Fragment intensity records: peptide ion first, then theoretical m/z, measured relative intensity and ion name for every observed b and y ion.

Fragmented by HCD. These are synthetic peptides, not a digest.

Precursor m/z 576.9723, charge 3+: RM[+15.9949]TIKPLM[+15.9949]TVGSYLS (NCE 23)
106.050, Intensität 10.91 = y1
203.099, Intensität 1.54 = b3++
219.134, Intensität 7.63 = y2
304.144, Intensität 0.39 = b2
405.191, Intensität 0.37 = b3
518.276, Intensität 8.34 = b4
602.333, Intensität 2.25 = b10++
606.321, Intensität 0.65 = y11++
630.844, Intensität 1.69 = b11++
646.370, Intensität 0.86 = b5
674.360, Intensität 20.35 = b12++
755.891, Intensität 100.00 = b13++
812.433, Intensität 22.30 = b14++

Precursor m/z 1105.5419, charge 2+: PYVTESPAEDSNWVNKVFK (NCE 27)
261.123, Intensität 46.83 = b2
294.181, Intensität 13.82 = y2
360.192, Intensität 34.25 = b3
393.250, Intensität 11.37 = y3
461.239, Intensität 10.56 = b4
590.282, Intensität 24.87 = b5
635.388, Intensität 15.86 = y5
677.314, Intensität 33.06 = b6
734.456, Intensität 7.26 = y6
810.904, Intensität 9.44 = y14++
875.426, Intensität 9.81 = y15++
925.950, Intensität 26.51 = y16++
958.955, Intensität 11.63 = b17++
974.447, Intensität 10.33 = b9
975.484, Intensität 36.79 = y17++
1032.489, Intensität 13.07 = b18++
1057.016, Intensität 13.33 = y18++
1089.474, Intensität 11.50 = b10
1121.610, Intensität 26.51 = y9
1236.637, Intensität 7.58 = y10
1365.680, Intensität 6.58 = y11
1436.717, Intensität 7.95 = y12
1533.770, Intensität 100.00 = y13
1620.802, Intensität 54.39 = y14
1749.844, Intensität 20.76 = y15
1850.892, Intensität 18.75 = y16

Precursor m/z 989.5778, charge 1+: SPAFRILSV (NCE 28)
256.129, Intensität 18.62 = b3
559.299, Intensität 100.00 = b5
672.383, Intensität 40.43 = b6
785.467, Intensität 27.69 = b7
805.493, Intensität 24.80 = y7
872.499, Intensität 83.15 = b8

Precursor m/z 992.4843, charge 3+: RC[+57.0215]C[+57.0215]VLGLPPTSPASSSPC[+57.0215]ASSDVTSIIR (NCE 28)
175.119, Intensität 17.98 = y1
288.203, Intensität 3.82 = y2
478.744, Intensität 3.60 = b8++
527.270, Intensität 3.05 = b9++
576.238, Intensität 3.41 = b4
589.367, Intensität 6.01 = y5
653.327, Intensität 27.98 = y12++
688.435, Intensität 9.23 = y6
689.322, Intensität 7.81 = b5
696.843, Intensität 3.57 = y13++
746.344, Intensität 9.59 = b6
792.387, Intensität 3.05 = b15++
803.462, Intensität 3.05 = y7
859.428, Intensität 100.00 = b7
867.920, Intensität 6.22 = y17++
890.494, Intensität 7.61 = y8
911.436, Intensität 6.75 = y18++
977.526, Intensität 12.62 = y9
1010.486, Intensität 2.67 = y20++
1048.563, Intensität 13.07 = y10
1053.533, Intensität 3.85 = b9
1059.013, Intensität 62.74 = y21++
1154.581, Intensität 7.90 = b10
1208.594, Intensität 6.90 = y11
1241.613, Intensität 14.78 = b11
1305.647, Intensität 47.92 = y12
1338.666, Intensität 5.14 = b12
1392.679, Intensität 8.73 = y13
1409.703, Intensität 4.56 = b13
1479.711, Intensität 6.95 = y14
1566.743, Intensität 5.53 = y15
1583.767, Intensität 3.09 = b15
1670.799, Intensität 5.14 = b16
1734.833, Intensität 2.87 = y17

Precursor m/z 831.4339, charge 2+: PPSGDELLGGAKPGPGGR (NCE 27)
175.119, Intensität 9.55 = y1
386.215, Intensität 5.84 = y4
454.193, Intensität 27.59 = b5
540.289, Intensität 52.98 = y6
583.236, Intensität 11.62 = b6
668.384, Intensität 11.61 = y7
696.320, Intensität 16.85 = b7
734.381, Intensität 36.11 = y16++
739.421, Intensität 4.56 = y8
782.908, Intensität 100.00 = y17++
796.442, Intensität 6.96 = y9
809.404, Intensität 26.44 = b8
853.464, Intensität 33.37 = y10
866.425, Intensität 5.04 = b9
966.548, Intensität 18.09 = y11
994.484, Intensität 8.63 = b11
1079.632, Intensität 11.84 = y12
1122.579, Intensität 38.60 = b12
1208.675, Intensität 22.14 = y13
1380.723, Intensität 8.64 = y15
1467.755, Intensität 13.00 = y16
1564.808, Intensität 7.60 = y17

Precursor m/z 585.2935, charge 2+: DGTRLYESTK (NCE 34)
147.113, Intensität 37.82 = y1
173.056, Intensität 1.22 = b2
248.160, Intensität 21.04 = y2
274.103, Intensität 1.11 = b3
335.193, Intensität 24.93 = y3
353.680, Intensität 0.94 = b6++
418.201, Intensität 2.84 = b7++
430.204, Intensität 5.69 = b4
461.717, Intensität 1.06 = b8++
464.235, Intensität 5.55 = y4
499.269, Intensität 2.40 = y8++
527.780, Intensität 100.00 = y9++
543.289, Intensität 4.85 = b5
627.298, Intensität 5.66 = y5
706.352, Intensität 12.55 = b6
740.383, Intensität 4.55 = y6
835.394, Intensität 34.08 = b7
922.427, Intensität 21.53 = b8
1023.474, Intensität 14.73 = b9

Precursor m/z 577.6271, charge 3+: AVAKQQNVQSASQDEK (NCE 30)
147.113, Intensität 3.51 = y1
171.113, Intensität 42.68 = b2
242.150, Intensität 5.72 = b3
276.155, Intensität 14.62 = y2
303.640, Intensität 0.42 = y5++
313.685, Intensität 2.50 = b6++
339.159, Intensität 1.00 = y6++
370.245, Intensität 1.88 = b4
370.706, Intensität 28.88 = b7++
382.675, Intensität 1.22 = y7++
391.182, Intensität 9.01 = y3
420.240, Intensität 15.38 = b8++
446.704, Intensität 2.97 = y8++
484.270, Intensität 1.98 = b9++
496.238, Intensität 1.54 = y9++
498.303, Intensität 3.85 = b5
519.241, Intensität 5.51 = y4
527.786, Intensität 2.68 = b10++
563.304, Intensität 0.36 = b11++
606.273, Intensität 29.81 = y5
626.362, Intensität 15.05 = b6
677.310, Intensität 25.68 = y6
681.318, Intensität 2.20 = y12++
740.405, Intensität 44.34 = b7
745.366, Intensität 7.75 = y13++
764.342, Intensität 100.00 = y7
780.884, Intensität 51.37 = y14++
830.418, Intensität 1.38 = y15++
839.473, Intensität 13.95 = b8
892.401, Intensität 50.49 = y8
967.532, Intensität 1.23 = b9
991.469, Intensität 7.59 = y9
1105.512, Intensität 3.05 = y10
1233.571, Intensität 1.36 = y11
1361.629, Intensität 1.15 = y12

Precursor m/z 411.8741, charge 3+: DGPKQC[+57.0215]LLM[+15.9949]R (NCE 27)
173.056, Intensität 8.00 = b2
175.119, Intensität 13.68 = y1
218.123, Intensität 6.56 = y3++
263.635, Intensität 3.09 = b5++
270.108, Intensität 1.04 = b3
274.665, Intensität 1.86 = y4++
322.154, Intensität 33.13 = y2
343.650, Intensität 9.78 = b6++
354.680, Intensität 2.69 = y5++
398.203, Intensität 4.93 = b4
400.192, Intensität 1.29 = b7++
435.238, Intensität 100.00 = y3
482.757, Intensität 7.00 = y7++
526.262, Intensität 15.80 = b5
531.283, Intensität 22.63 = y8++
548.323, Intensität 16.16 = y4
559.794, Intensität 3.92 = y9++
686.293, Intensität 33.79 = b6
708.353, Intensität 5.89 = y5
799.377, Intensität 6.15 = b7
836.412, Intensität 4.15 = y6

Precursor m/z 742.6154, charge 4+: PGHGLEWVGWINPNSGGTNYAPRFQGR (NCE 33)
155.081, Intensität 10.54 = b2
175.119, Intensität 13.59 = y1
254.145, Intensität 2.90 = y6+++
389.188, Intensität 5.64 = b7++
462.246, Intensität 4.00 = b5
467.233, Intensität 3.34 = b9++
541.266, Intensität 19.71 = y15+++
554.786, Intensität 3.80 = y9++
560.272, Intensität 15.92 = b10++
591.289, Intensität 9.61 = b6
605.310, Intensität 6.84 = y10++
633.821, Intensität 9.84 = y11++
662.331, Intensität 17.44 = y12++
705.847, Intensität 30.10 = y13++
722.362, Intensität 4.29 = b13++
762.869, Intensität 26.71 = y14++
777.368, Intensität 13.76 = b7
779.383, Intensität 5.00 = b14++
811.395, Intensität 100.00 = y15++
868.417, Intensität 52.69 = y16++
876.436, Intensität 15.58 = b8
924.959, Intensität 10.56 = y17++
933.458, Intensität 30.08 = b9
957.467, Intensität 4.11 = y26+++
1046.509, Intensität 6.40 = y19++
1119.537, Intensität 16.63 = b10
1232.621, Intensität 4.84 = b11
1346.664, Intensität 4.64 = b12

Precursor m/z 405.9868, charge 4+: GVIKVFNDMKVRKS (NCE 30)
106.050, Intensität 3.48 = y1
157.097, Intensität 15.09 = b2
234.145, Intensität 3.06 = y2
245.161, Intensität 0.52 = y4++
270.181, Intensität 0.80 = b3
309.208, Intensität 4.52 = y5++
374.729, Intensität 34.18 = y6++
390.246, Intensität 8.62 = y3
398.276, Intensität 0.89 = b4
411.234, Intensität 0.63 = b11+++
432.242, Intensität 7.72 = y7++
437.245, Intensität 1.80 = b8++
451.255, Intensität 19.73 = y11+++
488.950, Intensität 19.42 = y12+++
489.263, Intensität 15.30 = y8++
489.314, Intensität 15.15 = y4
497.345, Intensität 3.92 = b5
562.798, Intensität 49.88 = y9++
612.332, Intensität 100.00 = y10++
617.409, Intensität 16.92 = y5
644.413, Intensität 1.68 = b6
676.379, Intensität 45.21 = y11++
748.450, Intensität 8.52 = y6
758.445, Intensität 0.75 = b13++
863.477, Intensität 5.96 = y7
873.483, Intensität 0.99 = b8
977.520, Intensität 9.02 = y8
1124.588, Intensität 4.77 = y9
1223.656, Intensität 1.27 = y10

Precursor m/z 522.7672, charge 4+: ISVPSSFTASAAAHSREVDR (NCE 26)
175.119, Intensität 4.08 = y1
201.123, Intensität 9.96 = b2
300.192, Intensität 0.60 = b3
371.192, Intensität 0.98 = y10+++
400.202, Intensität 2.28 = y11+++
423.881, Intensität 0.69 = y12+++
449.728, Intensität 0.79 = y7++
457.564, Intensität 1.62 = y13+++
485.247, Intensität 2.34 = y8++
518.257, Intensität 0.66 = y4
520.765, Intensität 8.58 = y9++
556.284, Intensität 9.06 = y10++
564.608, Intensität 1.63 = y16+++
571.309, Intensität 0.67 = b6
596.959, Intensität 100.00 = y17+++
599.800, Intensität 22.91 = y11++
600.308, Intensität 15.45 = b18+++
629.982, Intensität 12.20 = y18+++
635.318, Intensität 18.93 = y12++
664.336, Intensität 0.80 = b14++
685.842, Intensität 16.87 = y13++
759.376, Intensität 5.87 = y14++
802.892, Intensität 14.44 = y15++
846.408, Intensität 12.06 = y16++
894.935, Intensität 10.42 = y17++

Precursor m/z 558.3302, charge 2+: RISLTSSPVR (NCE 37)
175.119, Intensität 100.00 = y1
270.192, Intensität 3.45 = b2
274.187, Intensität 1.86 = y2
286.182, Intensität 4.56 = b5++
357.224, Intensität 2.97 = b3
371.240, Intensität 9.70 = y3
373.214, Intensität 1.02 = b7++
421.740, Intensität 1.30 = b8++
458.272, Intensität 5.09 = y4
470.309, Intensität 6.72 = b4
545.304, Intensität 9.53 = y5
571.356, Intensität 7.88 = b5
646.352, Intensität 15.41 = y6
658.388, Intensität 10.07 = b6
745.420, Intensität 52.83 = b7
759.436, Intensität 9.91 = y7
842.473, Intensität 3.20 = b8
846.468, Intensität 43.82 = y8
941.541, Intensität 20.29 = b9
959.552, Intensität 31.23 = y9

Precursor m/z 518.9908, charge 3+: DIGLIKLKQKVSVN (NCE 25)
133.061, Intensität 7.26 = y1
229.118, Intensität 19.92 = b2
232.129, Intensität 0.62 = y2
286.140, Intensität 5.39 = b3
319.161, Intensität 0.85 = y3
337.695, Intensität 0.61 = y6++
399.224, Intensität 1.69 = b4
401.743, Intensität 0.56 = y7++
418.230, Intensität 0.48 = y4
441.295, Intensität 0.15 = b8++
458.285, Intensität 0.49 = y8++
512.308, Intensität 0.49 = b5
522.332, Intensität 2.66 = y9++
546.325, Intensität 0.67 = y5
578.874, Intensität 10.21 = y10++
618.906, Intensität 0.42 = b11++
635.416, Intensität 4.29 = y11++
662.422, Intensität 0.59 = b12++
663.927, Intensität 100.00 = y12++
674.383, Intensität 1.22 = y6
711.956, Intensität 4.85 = b13++
720.469, Intensität 0.28 = y13++
753.487, Intensität 0.26 = b7
802.478, Intensität 0.47 = y7
881.582, Intensität 0.17 = b8
915.562, Intensität 0.49 = y8
1043.657, Intensität 0.18 = y9